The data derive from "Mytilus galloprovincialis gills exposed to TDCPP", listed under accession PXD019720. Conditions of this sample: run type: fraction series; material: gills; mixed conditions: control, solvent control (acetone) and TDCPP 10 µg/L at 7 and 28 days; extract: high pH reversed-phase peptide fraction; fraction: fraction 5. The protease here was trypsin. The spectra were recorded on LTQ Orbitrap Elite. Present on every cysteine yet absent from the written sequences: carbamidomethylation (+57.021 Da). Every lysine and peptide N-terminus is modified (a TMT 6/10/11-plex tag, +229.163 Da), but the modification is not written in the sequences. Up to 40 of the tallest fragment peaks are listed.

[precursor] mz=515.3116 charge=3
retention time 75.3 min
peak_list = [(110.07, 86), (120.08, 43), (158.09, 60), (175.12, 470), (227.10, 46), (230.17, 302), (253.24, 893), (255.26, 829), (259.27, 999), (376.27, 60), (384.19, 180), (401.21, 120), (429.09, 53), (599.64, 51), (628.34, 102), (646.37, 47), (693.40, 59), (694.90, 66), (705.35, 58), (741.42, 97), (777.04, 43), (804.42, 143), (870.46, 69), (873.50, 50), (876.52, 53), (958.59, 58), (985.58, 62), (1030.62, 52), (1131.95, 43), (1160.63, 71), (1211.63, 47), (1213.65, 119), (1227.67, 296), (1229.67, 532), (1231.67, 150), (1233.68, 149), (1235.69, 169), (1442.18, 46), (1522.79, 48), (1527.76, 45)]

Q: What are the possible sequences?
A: SKEINLPER (prob. 99%)

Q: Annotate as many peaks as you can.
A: 175.12: y1; 230.17: whole tag; 384.19: y3-NH3; 401.21: y3; 628.34: y5; 741.42: y6; 870.46: y7; 158.09: y1-NH3; 1030.62: b5

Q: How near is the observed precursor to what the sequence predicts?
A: m/z calculated: 515.3118. Resulting error: -0.4 ppm.

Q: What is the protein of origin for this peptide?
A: RNA-binding protein Nova (MGAL_10B056144, A0A8B6DHI6), residues 177 to 185.